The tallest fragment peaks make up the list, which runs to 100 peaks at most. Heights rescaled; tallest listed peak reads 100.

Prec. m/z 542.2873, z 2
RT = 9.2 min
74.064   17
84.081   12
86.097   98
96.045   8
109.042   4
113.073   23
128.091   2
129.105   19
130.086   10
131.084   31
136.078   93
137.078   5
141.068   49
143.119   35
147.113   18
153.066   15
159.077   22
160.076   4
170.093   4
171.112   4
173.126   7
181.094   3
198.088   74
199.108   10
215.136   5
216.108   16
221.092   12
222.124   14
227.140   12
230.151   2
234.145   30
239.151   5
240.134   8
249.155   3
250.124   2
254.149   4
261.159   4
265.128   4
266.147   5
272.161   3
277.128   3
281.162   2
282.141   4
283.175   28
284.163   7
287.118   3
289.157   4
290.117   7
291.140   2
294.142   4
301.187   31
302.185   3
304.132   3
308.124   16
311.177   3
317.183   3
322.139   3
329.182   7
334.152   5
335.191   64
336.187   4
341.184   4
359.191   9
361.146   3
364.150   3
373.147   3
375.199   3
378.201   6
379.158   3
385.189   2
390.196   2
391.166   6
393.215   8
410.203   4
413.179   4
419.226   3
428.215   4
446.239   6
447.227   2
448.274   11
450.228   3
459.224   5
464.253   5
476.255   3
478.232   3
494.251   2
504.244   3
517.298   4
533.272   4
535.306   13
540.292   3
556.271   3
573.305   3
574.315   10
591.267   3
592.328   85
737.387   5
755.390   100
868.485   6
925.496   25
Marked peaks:
147.113 → y1 +K
234.145 → y2 +S
335.191 → y3 +T
448.274 → y4 +I
535.306 → y5 +S
592.328 → y6 +G
755.390 → y7 +Y
378.201 → y7^2+
868.485 → y8 +L
925.496 → y9 +G
159.077 → b2 +GT
329.182 → b4 +GL
129.105 → y1-H2O
130.086 → y1-NH3
317.183 → y3-H2O
517.298 → y5-H2O
574.315 → y6-H2O
737.387 → y7-H2O
141.068 → b2-H2O
198.088 → b3-H2O
311.177 → b4-H2O
131.084 → a2
301.187 → a4
143.119 → int. GL-CO
171.112 → int. GL
215.136 → int. IT
221.092 → int. YG
254.149 → int. TGL-H2O
272.161 → int. TGL
290.117 → int. YGS-H2O
308.124 → int. YGS
359.191 → int. GSIT
84.081 → imm K-NH3
86.097 → imm L/I
136.078 → imm Y
302.185 → a4 13C
Best hit: GTGLYGSITSK, probability 0.99
Calculated mass: 1082.5608 Da
Error: -0.7 ppm
Share of listed intensity explained: 73%
Bond coverage: 9 of 10
Protein's organism: Apis mellifera
Precursor neutral mass: 1082.560 Da
Stretches of unproven order: G1-T2

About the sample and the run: The sample originates from Apis mellifera. Recorded for this sample: material: sperm; time: adult male, 2-3 weeks after emergence; method: MudPIT, strong cation exchange then C18, Agilent QTOF. Digested with trypsin.